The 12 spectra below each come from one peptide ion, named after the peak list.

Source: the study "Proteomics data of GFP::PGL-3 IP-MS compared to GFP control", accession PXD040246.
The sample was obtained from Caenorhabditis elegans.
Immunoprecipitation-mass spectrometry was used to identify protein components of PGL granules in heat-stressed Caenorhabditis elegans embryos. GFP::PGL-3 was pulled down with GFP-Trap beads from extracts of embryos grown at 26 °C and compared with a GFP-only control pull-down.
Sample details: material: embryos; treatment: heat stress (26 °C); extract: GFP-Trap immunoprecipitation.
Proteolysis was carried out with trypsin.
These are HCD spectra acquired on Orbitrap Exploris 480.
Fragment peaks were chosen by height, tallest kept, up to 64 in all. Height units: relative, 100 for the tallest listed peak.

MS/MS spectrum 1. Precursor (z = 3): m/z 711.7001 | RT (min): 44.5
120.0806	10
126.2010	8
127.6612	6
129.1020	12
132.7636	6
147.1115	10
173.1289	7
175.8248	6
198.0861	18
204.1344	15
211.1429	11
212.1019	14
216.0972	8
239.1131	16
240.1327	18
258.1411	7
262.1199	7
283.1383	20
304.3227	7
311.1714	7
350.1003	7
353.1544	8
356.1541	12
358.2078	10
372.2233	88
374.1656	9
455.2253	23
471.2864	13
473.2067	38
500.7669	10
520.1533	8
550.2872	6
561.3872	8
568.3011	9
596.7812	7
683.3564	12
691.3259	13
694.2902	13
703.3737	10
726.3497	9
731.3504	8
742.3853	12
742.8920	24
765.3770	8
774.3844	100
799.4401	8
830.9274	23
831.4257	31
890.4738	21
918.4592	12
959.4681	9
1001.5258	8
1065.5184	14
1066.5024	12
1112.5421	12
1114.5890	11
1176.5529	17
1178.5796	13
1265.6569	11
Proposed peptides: {"GSAGTVLPGQSIFYM[Oxidation]HVPAGK": "99%"}
Identified fragments: 120.08 = immonium F, 129.10 = y1-18, 147.11 = y1, 198.09 = b3-18, 204.13 = y2, 211.14 = internal LP, 216.10 = b3, 258.14 = y3-17, 283.14 = internal PGQ, 356.15 = b5-18, 372.22 = y4, 374.17 = b5, 455.23 = b6-18, 471.29 = y5, 568.30 = b7-18, 742.39 = y14-64^2, 765.38 = y14-18^2, 774.38 = y14^2, 830.93 = y15^2, 831.43 = y15^2 iso1, 918.46 = y8, 1065.52 = y9, 1178.58 = y10

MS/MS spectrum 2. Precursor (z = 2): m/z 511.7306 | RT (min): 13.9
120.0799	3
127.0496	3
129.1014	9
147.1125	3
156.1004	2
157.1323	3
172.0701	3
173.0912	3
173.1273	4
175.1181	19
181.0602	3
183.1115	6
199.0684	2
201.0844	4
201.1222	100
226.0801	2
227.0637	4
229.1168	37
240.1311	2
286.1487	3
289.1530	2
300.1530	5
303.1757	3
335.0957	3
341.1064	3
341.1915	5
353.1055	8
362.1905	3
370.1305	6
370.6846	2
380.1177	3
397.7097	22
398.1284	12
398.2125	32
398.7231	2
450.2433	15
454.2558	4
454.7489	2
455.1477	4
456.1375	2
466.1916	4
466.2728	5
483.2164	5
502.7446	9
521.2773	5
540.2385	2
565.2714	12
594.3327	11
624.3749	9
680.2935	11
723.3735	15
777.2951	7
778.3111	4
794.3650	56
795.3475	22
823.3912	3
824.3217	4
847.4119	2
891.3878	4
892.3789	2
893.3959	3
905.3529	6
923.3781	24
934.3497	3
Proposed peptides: {"VENDDFQR": "99%"}
Identified fragments: 120.08 = immonium F, 175.12 = y1, 201.12 = a2, 229.12 = b2, 286.15 = y2-17, 303.18 = y2, 450.24 = y3, 565.27 = y4, 680.29 = y5, 923.38 = y7

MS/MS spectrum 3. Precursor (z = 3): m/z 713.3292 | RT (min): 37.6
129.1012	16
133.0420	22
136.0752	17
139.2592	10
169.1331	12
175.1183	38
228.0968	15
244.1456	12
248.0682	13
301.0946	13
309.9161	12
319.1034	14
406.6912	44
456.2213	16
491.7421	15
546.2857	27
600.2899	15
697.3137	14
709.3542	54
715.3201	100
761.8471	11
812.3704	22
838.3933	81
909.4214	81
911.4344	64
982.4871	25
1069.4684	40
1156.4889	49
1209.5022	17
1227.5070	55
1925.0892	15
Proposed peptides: {"KNEDIDPVASC[Carbamidomethyl]AEYELER": "99%"}
Identified fragments: 133.04 = immonium C(cam), 136.08 = immonium Y, 175.12 = y1, 248.07 = internal SC[Carbamidomethyl], 301.09 = internal ASC[Carbamidomethyl]-18, 319.10 = internal ASC[Carbamidomethyl], 406.69 = b7^2, 456.22 = b8^2, 491.74 = b9^2, 546.29 = y4, 600.29 = b5, 697.31 = b6-18, 709.35 = y5, 715.32 = b6, 812.37 = b7, 838.39 = y6, 909.42 = y7, 911.43 = b8, 982.49 = b9, 1069.47 = y8, 1156.49 = y9, 1209.50 = y10-18, 1227.51 = y10

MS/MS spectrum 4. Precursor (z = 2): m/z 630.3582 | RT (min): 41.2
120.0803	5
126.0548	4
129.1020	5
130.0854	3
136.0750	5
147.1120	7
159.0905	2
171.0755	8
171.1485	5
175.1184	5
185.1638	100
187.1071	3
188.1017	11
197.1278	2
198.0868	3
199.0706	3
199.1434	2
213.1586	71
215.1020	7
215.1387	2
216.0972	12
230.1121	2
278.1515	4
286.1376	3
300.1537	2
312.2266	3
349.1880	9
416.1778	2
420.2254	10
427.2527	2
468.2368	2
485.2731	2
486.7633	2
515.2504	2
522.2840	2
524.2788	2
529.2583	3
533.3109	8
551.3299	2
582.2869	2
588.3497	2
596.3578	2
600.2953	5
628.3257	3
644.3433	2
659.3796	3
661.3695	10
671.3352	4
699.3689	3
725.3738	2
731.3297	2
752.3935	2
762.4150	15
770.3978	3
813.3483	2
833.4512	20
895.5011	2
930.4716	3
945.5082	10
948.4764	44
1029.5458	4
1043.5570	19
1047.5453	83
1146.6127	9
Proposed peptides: {"IVVDATQLAAMK": "90%"}
Identified fragments: 129.10 = y1-18, 130.09 = y1-17, 147.11 = y1, 171.15 = internal VV-28, 185.16 = a2, 187.11 = internal VD-28, 199.14 = internal VV, 213.16 = b2, 215.10 = internal VD, 230.11 = internal TQ, 278.15 = y2, 286.14 = internal VDA, 312.23 = b3, 349.19 = y3, 416.18 = internal DATQ, 420.23 = y4, 427.25 = b4, 524.28 = y10^2, 533.31 = y5, 644.34 = y6-17, 661.37 = y6, 762.42 = y7, 833.45 = y8, 930.47 = y9-18, 948.48 = y9, 1047.55 = y10, 1146.61 = y11

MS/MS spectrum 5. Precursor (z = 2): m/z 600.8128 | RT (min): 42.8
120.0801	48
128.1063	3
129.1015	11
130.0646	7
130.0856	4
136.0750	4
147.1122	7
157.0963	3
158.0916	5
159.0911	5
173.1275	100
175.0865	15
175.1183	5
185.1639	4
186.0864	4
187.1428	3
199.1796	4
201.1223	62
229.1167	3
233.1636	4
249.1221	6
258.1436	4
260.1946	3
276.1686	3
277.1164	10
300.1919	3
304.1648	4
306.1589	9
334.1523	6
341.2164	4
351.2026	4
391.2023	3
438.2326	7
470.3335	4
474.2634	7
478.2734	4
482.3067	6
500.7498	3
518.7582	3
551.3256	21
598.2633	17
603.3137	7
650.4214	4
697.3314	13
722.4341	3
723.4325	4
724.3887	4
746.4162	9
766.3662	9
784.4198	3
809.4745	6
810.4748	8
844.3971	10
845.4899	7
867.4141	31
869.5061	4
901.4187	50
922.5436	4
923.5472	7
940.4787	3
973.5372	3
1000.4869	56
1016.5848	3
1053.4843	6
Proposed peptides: {"TVVGFVC[Carbamidomethyl]SGFK": "90%"}
Identified fragments: 120.08 = immonium F, 129.10 = y1-18, 130.09 = y1-17, 147.11 = y1, 157.10 = internal VG, 173.13 = a2, 201.12 = b2, 276.17 = y2-18, 300.19 = b3, 304.16 = internal VGF, 351.20 = y3, 438.23 = y4, 500.75 = y9^2, 598.26 = y5, 697.33 = y6, 844.40 = y7, 901.42 = y8, 1000.49 = y9

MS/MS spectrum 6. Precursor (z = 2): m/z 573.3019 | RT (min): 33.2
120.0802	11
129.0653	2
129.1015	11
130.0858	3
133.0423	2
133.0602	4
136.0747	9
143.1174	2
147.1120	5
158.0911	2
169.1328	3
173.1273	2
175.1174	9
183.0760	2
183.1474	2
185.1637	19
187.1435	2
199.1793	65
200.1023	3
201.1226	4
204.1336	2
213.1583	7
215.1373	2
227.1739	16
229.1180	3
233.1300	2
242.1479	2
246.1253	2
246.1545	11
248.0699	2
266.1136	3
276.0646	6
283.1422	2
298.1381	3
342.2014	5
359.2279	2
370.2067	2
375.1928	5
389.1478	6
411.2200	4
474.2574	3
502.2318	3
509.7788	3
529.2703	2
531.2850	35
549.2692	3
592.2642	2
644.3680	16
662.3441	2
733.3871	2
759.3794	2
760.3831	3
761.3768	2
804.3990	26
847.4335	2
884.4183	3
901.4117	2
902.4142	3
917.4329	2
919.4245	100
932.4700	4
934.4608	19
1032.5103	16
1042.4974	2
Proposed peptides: {"IIDC[Carbamidomethyl]LGVEAR": "99%"}
Identified fragments: 133.04 = immonium C(cam), 158.09 = y1-17, 175.12 = y1, 199.18 = a2, 201.12 = internal ID-28, 227.17 = b2, 229.12 = internal ID, 246.15 = y2, 248.07 = internal DC[Carbamidomethyl]-28, 276.06 = internal DC[Carbamidomethyl], 342.20 = b3, 375.19 = y3, 389.15 = internal IDC[Carbamidomethyl], 502.23 = b4, 531.29 = y5, 644.37 = y6, 804.40 = y7, 901.41 = y8-18, 919.42 = y8, 1032.51 = y9

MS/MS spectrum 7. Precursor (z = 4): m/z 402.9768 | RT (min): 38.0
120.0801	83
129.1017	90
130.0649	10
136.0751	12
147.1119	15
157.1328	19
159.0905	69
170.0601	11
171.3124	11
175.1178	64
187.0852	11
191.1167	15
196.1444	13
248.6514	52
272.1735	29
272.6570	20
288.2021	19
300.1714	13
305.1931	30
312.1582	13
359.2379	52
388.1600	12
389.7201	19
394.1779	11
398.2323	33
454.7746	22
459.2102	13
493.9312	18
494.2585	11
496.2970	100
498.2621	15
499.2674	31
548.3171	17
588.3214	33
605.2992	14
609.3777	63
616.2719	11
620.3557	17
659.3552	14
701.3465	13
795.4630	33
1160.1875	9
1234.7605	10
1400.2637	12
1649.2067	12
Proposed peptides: {"IKNSEELWLHAIR": "99%"}
Identified fragments: 159.09 = immonium W, 175.12 = y1, 248.65 = y4^2, 272.17 = internal LW-28, 288.20 = y2, 300.17 = internal LW, 305.19 = y5^2, 359.24 = y3, 389.72 = y6-17^2, 398.23 = y6^2, 454.77 = y7^2, 496.30 = y4, 499.27 = y12^3, 609.38 = y5, 701.35 = b6, 795.46 = y6

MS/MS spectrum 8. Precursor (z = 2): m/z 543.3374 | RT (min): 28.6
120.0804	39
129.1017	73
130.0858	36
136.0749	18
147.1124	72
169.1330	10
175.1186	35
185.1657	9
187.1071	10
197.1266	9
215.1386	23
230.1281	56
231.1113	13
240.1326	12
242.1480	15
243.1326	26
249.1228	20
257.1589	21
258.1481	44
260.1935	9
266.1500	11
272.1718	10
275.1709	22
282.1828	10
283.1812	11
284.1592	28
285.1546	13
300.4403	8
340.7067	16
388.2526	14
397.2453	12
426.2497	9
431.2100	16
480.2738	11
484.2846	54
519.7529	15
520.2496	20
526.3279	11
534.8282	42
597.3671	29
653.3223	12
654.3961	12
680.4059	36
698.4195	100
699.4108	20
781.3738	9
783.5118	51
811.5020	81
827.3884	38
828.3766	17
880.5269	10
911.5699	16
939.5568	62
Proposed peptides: {"RIVDITLQK": "99%"}
Identified fragments: 129.10 = y1-18, 130.09 = y1-17, 147.11 = y1, 197.13 = internal IT-18, 215.14 = internal IT, 242.15 = internal LQ, 257.16 = y2-18, 258.15 = y2-17, 275.17 = y2, 340.71 = b6-18^2, 388.25 = y3, 397.25 = b7-18^2, 484.28 = b4, 534.83 = parent-17^2, 597.37 = b5, 680.41 = b6-18, 698.42 = b6, 699.41 = y6-18, 811.50 = b7, 939.56 = b8

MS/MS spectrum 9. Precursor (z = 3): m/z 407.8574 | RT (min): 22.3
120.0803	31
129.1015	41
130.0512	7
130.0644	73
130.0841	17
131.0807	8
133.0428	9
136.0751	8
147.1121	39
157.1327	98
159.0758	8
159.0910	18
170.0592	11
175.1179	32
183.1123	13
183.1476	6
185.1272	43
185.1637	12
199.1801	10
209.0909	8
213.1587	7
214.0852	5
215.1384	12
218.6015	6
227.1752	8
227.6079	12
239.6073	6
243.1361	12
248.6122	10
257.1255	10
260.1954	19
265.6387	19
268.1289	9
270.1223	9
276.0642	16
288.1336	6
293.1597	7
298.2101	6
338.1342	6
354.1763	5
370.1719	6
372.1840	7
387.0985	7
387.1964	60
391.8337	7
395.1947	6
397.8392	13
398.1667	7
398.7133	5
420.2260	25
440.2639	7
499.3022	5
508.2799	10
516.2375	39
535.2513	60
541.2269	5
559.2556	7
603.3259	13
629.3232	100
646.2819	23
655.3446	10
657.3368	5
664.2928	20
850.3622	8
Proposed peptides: {"NKEWEDC[Carbamidomethyl]LK": "99%"}
Identified fragments: 129.10 = y1-18, 130.08 = y1-17, 133.04 = immonium C(cam), 147.11 = y1, 159.09 = immonium W, 260.20 = y2, 268.13 = y4^2, 354.18 = b3-18, 372.18 = b3, 420.23 = y3, 535.25 = y4, 646.28 = y5-18, 664.29 = y5

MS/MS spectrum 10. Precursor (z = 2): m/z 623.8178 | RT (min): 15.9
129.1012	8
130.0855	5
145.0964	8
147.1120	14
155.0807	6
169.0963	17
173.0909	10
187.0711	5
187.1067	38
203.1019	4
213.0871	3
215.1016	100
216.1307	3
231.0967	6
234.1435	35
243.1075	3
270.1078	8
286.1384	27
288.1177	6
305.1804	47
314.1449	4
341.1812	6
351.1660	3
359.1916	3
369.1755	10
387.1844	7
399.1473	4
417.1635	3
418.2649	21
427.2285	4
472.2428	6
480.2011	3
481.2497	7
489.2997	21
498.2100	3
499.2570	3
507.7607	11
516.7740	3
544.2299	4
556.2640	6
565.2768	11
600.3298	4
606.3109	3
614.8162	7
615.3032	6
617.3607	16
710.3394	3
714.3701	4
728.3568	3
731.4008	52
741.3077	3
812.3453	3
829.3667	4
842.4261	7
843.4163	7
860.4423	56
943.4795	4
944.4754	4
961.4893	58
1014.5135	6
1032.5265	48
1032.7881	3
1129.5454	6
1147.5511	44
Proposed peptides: {"VDATENQALASK": "99%"}
Identified fragments: 129.10 = y1-18, 130.09 = y1-17, 145.10 = internal AT-28, 147.11 = y1, 155.08 = internal AT-18, 173.09 = internal AT, 187.07 = internal DA, 187.11 = a2, 203.10 = internal TE-28, 213.09 = internal TE-18, 215.10 = b2, 216.13 = y2-18, 231.10 = internal TE, 234.14 = y2, 243.11 = internal NQ, 270.11 = internal DAT-18, 286.14 = b3, 288.12 = internal DAT, 305.18 = y3, 314.14 = internal NQA, 359.19 = a4, 369.18 = b4-18, 387.18 = b4, 418.26 = y4, 427.23 = internal NQAL, 472.24 = y9-18^2, 481.25 = y9^2, 489.30 = y5, 507.76 = y10-18^2, 565.28 = y11-18^2, 600.33 = y6-17, 615.30 = parent-17^2, 617.36 = y6, 714.37 = y7-17, 731.40 = y7, 741.31 = b7-17, 812.35 = b8-17, 829.37 = b8, 842.43 = y8-18, 843.42 = y8-17, 860.44 = y8, 943.48 = y9-18, 944.48 = y9-18 iso1, 961.49 = y9, 1014.51 = y10-18, 1032.53 = y10, 1129.55 = y11-18, 1147.55 = y11

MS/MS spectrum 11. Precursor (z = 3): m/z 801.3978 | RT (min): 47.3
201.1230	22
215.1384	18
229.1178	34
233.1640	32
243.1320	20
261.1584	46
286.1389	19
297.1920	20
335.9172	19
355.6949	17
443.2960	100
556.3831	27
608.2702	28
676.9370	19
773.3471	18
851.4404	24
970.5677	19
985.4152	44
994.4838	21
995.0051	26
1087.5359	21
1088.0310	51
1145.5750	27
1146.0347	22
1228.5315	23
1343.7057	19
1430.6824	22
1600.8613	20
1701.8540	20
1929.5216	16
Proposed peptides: {"IDGESAQTGSLEEDWDLLPAKK": "90%"}
Identified fragments: 201.12 = a2, 229.12 = b2, 286.14 = b3, 297.19 = internal PAK, 443.30 = y4, 556.38 = y5, 851.44 = y15^2, 970.57 = y8, 994.48 = y18^2, 1087.54 = y20^2, 1088.03 = y20^2 iso1, 1343.71 = y11, 1701.85 = y15

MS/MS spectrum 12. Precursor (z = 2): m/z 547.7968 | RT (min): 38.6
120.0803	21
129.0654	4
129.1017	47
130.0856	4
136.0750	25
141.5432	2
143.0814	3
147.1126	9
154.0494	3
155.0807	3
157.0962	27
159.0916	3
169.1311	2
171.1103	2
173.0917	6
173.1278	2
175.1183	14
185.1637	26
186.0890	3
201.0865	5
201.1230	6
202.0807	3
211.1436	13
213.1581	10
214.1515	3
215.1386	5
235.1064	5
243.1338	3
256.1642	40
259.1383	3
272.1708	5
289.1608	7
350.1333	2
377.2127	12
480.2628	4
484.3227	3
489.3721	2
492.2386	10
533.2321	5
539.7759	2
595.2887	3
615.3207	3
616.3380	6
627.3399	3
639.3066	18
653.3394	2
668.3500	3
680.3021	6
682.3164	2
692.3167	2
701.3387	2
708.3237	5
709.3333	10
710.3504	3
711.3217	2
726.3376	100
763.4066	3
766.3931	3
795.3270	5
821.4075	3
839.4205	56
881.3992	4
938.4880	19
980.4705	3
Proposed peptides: {"GVVISFDTTR": "99%"}
Identified fragments: 120.08 = immonium F, 129.10 = a2, 157.10 = b2, 173.13 = internal IS-28, 175.12 = y1, 185.16 = internal VI-28, 201.12 = internal IS, 213.16 = internal VI, 235.11 = internal SF, 256.16 = b3, 259.14 = y2-17, 350.13 = internal SFD, 377.21 = y3, 492.24 = y4, 639.31 = y5, 708.32 = y6-18, 726.34 = y6, 821.41 = y7-18, 839.42 = y7, 938.49 = y8